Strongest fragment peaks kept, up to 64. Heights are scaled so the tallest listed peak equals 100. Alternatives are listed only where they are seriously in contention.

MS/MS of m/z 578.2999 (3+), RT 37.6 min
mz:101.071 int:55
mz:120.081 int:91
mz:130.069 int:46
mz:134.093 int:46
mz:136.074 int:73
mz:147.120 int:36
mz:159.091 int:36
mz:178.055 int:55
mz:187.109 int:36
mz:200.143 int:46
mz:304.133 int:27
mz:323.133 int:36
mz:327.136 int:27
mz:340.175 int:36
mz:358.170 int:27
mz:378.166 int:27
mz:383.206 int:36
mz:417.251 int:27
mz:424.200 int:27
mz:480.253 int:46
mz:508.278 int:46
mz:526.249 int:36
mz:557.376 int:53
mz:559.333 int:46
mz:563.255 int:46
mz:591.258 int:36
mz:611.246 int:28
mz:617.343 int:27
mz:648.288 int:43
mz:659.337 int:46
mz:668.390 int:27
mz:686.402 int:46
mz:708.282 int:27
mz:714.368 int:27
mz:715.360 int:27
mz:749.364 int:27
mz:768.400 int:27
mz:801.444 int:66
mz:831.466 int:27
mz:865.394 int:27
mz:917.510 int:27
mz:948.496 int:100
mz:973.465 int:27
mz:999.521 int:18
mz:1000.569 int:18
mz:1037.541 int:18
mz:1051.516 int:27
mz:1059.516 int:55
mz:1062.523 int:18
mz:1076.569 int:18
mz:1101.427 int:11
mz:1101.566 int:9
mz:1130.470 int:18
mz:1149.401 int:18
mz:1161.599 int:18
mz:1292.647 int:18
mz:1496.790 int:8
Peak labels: 557.38 (y5) | 686.40 (y6 +E) | 801.44 (y7 +D) | 948.50 (y8 +F) | 1076.57 (y9 +Q) | 358.17 (b5) | 668.39 (y6-18) | 1059.52 (y9-17) | 526.25 (b6-18) | 101.07 (immonium Q) | 120.08 (immonium F) | 159.09 (immonium W)
Best candidate: AAGASWIQFDEPTLVK (strong, 90%)
Theoretical neutral mass: 1731.8832 Da; Cleavages seen: 6 of 15; Protein match: 5-methyltetrahydropteroyltriglutamate--homocysteine S-methyltransferase (E5676_scaffold257G00590, A0A5D3D5D6); Position in protein: 197-212; Organism: Cucumis melo; Stretches of unproven order: A1-S5, W6-I7, P12-K16

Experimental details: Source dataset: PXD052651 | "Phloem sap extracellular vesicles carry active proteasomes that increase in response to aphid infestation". The sample was prepared from Cucumis melo var. momordica. The study characterises the proteome of extracellular vesicles isolated from melon phloem sap and asks how it changes in response to aphid infestation. Vesicle samples from aphid-infested and non-infested plants were analysed; each run holds two pooled samples, with two runs per condition. Conditions of this sample: material: phloem sap extracellular vesicles. The sample was digested using trypsin. Which instrument? TripleTOF 5600.